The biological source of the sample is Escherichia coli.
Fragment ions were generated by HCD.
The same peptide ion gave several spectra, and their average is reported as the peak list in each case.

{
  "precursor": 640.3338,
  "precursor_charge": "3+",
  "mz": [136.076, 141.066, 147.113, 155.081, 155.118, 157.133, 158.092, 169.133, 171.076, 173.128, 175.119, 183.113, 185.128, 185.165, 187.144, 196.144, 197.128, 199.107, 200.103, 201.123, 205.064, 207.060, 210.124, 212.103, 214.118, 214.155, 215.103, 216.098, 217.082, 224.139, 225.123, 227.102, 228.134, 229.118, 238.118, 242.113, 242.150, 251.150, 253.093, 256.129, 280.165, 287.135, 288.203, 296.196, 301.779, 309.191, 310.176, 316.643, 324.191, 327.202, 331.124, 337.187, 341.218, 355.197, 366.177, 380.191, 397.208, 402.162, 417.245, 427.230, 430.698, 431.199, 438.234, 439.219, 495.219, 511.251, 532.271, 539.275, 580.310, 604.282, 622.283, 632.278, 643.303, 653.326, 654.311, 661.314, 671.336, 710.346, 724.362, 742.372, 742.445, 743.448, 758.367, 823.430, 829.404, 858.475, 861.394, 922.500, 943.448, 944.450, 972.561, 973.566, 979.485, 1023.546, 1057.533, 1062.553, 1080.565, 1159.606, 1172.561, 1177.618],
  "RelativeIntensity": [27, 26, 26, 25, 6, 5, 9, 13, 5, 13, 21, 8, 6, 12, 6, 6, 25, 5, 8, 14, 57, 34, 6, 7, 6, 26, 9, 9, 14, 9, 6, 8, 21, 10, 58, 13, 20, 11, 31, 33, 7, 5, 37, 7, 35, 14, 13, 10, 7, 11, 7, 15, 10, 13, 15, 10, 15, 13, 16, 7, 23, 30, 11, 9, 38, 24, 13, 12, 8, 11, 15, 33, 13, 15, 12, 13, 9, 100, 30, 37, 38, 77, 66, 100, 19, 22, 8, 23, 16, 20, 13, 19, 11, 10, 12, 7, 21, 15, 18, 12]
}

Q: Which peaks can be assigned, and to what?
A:
  147.11 y1 +K
  310.18 y2 +Y
  397.21 y3 +S
  199.11 y3++
  511.25 y4 +N
  256.13 y4++
  710.35 y6 +AQ
  823.43 y7 +L
  922.50 y8 +V
  1023.55 y9 +T
  1080.57 y10 +G
  1177.62 y11 +P
  242.15 b2 +QL
  341.22 b3 +V
  671.34 b7
  742.37 b8 +A
  622.28 y5-NH3
  1062.55 y10-H2O
  532.27 y10-NH3++
  1159.61 y11-H2O
  580.31 y11-H2O++
  224.14 b2-H2O
  225.12 b2-NH3
  324.19 b3-NH3
  438.23 b4-H2O
  439.22 b4-NH3
  654.31 b7-NH3
  724.36 b8-H2O
  979.49 b11-H2O
  214.16 a2
  216.10 TGG internal
  287.14 TGGA internal
  331.12 DTGG internal
  355.20 PGTV internal
  427.23 LAQN internal
  136.08 imm(Y)

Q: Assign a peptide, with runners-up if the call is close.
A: QLVDTGGAPGTVLAQNSYK
Estimated confidence: 0.99

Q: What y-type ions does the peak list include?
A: y1, y2, y3, y4, y6, y7, y8, y9, y10 and y11.

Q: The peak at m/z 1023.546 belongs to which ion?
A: At m/z 1023.546: y9, corresponding to the last 9 residues (TVLAQNSYK), charge 1+.

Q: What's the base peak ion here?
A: For m/z 710.346, the assignment is y6: the last 6 residues (AQNSYK), charge 1+.